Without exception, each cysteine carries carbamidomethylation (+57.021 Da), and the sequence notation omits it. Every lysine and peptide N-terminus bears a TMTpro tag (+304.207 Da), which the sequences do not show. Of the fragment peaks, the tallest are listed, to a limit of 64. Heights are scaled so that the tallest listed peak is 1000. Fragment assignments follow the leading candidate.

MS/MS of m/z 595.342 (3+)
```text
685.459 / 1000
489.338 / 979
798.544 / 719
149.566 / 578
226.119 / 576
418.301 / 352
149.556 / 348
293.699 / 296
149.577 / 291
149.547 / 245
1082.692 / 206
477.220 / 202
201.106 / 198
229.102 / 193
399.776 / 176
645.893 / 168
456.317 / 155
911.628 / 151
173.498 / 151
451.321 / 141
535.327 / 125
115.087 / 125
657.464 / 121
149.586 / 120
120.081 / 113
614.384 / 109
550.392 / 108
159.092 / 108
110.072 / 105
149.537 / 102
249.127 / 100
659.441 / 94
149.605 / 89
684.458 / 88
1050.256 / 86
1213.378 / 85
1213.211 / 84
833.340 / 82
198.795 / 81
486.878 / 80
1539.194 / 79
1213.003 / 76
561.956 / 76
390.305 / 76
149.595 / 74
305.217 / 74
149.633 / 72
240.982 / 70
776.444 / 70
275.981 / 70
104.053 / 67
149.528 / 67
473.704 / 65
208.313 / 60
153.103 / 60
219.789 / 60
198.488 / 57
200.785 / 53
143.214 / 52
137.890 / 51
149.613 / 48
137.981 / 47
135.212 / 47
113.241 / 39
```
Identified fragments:
- y2 +VM, 249.13
- y4 +PM, 477.22
- b1 +L, 418.30
- b2 +A, 489.34
- b4 +PV, 685.46
- b5 +L, 798.54
- b6 +L, 911.63
- b8 +GN, 1082.69
- a1, 390.31
- a4, 657.46
- immonium M, 104.05
- intact tag, 305.22
Potential peptides:
1. LAPVLLGNPQPMVM	99%
Chemical formula: C75[13C]7H139N17[15N]2O20S2
Monoisotopic mass: 1783.0061 Da
Share of listed intensity explained: 38%
Bond coverage: 8 of 13
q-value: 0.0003
Observed mass: 1783.004 Da
Residues whose order the peaks leave open: P3-V4, G7-N8, P9-Q10, P11-M12, V13-M14

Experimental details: Taxonomy: Mus musculus. The protease here was trypsin. The measurements used Orbitrap Fusion as the mass spectrometer and HCD for fragmentation.